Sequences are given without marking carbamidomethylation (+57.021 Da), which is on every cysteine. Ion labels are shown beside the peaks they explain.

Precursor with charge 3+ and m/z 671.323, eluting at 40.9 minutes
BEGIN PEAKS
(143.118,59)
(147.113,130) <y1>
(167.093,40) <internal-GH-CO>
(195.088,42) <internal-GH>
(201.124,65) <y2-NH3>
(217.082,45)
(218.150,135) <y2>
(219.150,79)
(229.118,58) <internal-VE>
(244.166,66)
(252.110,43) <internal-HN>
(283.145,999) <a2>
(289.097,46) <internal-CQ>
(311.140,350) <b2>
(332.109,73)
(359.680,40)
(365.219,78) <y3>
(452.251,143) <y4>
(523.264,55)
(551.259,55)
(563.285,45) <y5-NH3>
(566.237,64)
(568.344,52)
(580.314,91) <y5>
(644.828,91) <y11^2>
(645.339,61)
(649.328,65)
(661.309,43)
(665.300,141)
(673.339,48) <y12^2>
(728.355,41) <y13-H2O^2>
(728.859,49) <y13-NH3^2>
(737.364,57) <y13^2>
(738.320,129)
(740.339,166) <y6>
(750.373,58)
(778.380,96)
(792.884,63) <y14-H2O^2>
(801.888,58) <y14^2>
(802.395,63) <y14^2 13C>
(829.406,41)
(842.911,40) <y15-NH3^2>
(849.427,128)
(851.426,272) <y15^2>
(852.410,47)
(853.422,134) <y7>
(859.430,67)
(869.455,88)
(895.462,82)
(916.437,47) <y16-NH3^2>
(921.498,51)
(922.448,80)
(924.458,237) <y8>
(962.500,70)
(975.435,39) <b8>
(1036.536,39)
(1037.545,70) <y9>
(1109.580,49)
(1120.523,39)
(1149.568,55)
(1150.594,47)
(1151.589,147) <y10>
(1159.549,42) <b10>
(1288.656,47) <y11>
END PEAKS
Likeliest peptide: YFVEQGHNIALCQSFAK
Estimated confidence: 0.90
Chemical formula: C91H134N24O26S
Calculated monoisotopic mass: 2010.9622 Da
Intensity explained: 66%
Cleavages seen: 15 of 16
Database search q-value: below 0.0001
Organism: Gibberella zeae
Precursor neutral mass: 2010.947 Da
Stretches of unproven order: Y1-F2

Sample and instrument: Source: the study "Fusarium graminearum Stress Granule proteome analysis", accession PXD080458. Biological source: Fusarium graminearum. Sample details: extract: stress granule-enriched fraction. Proteins were proteolysed with trypsin. Analysis was carried out on Q Exactive.